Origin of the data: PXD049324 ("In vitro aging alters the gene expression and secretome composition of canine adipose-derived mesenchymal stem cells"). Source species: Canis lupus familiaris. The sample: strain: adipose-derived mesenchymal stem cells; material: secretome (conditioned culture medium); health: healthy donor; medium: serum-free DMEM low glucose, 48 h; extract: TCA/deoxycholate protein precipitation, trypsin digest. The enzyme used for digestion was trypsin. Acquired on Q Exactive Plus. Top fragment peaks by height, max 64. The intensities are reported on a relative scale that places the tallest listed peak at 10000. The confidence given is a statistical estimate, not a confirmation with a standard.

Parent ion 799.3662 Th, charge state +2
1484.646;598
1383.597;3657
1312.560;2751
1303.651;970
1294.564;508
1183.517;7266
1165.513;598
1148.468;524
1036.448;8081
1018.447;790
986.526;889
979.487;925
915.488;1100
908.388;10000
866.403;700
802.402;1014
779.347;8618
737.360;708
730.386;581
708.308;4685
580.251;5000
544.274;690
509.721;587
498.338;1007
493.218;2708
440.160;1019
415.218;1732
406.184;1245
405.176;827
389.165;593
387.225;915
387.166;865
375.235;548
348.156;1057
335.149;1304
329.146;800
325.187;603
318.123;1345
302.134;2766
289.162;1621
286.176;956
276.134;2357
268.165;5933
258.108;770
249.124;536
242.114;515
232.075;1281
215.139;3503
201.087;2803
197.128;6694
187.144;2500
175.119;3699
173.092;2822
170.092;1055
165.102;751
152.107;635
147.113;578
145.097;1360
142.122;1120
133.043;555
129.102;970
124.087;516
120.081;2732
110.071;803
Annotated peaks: y1+ +R 175.119 | y2+ +C[Carbamidomethyl] 335.149 | y3+ +A 406.184 | y4+ +S 493.218 | y5+ +S 580.251 | y6+ +Q 708.308 | y7+ +A 779.347 | y8+ +E 908.388 | y9+ +Q 1036.448 | y10+ +F 1183.517 | y11+ +E 1312.560 | y12+ +A 1383.597 | y13+ +T 1484.646 | b2+ +LT 215.139 | b3+ +A 286.176 | b4+ +E 415.218 | y2-NH3+ 318.123 | y9-H2O+ 1018.447 | y9-H2O++ 509.721 | y10-H2O+ 1165.513 | b2-H2O+ 197.128 | b3-H2O+ 268.165 | b5-H2O+ 544.274 | a2+ 187.144 | a4+ 387.225 | internal-TA-CO 145.097 | internal-TA 173.092 | internal-AE 201.087 | internal-AC[Carbamidomethyl] 232.075 | internal-QE 258.108 | internal-FQ 276.134 | internal-TAE 302.134 | internal-QEA 329.146 | internal-AEF 348.156 | internal-EFQ-H2O 387.166 | internal-EFQ 405.176 | imm. F 120.081 | imm. C(cam) 133.043
Peptide candidates:
  LTAEFQEAQSSAC[Carbamidomethyl]R, 99%
Modified residues: carbamidomethylation on C13
Molecular formula: C65H104N20O25S
Calculated monoisotopic mass: 1596.7202 Da
Precursor mass error: -1.5 ppm
Bond coverage: 13 of 13
Source protein: Ribosome-binding protein 1 (RRBP1, Q28298)
Taxon: Canis lupus
Neutral mass: 1596.718 Da
Residues the ladder does not order: none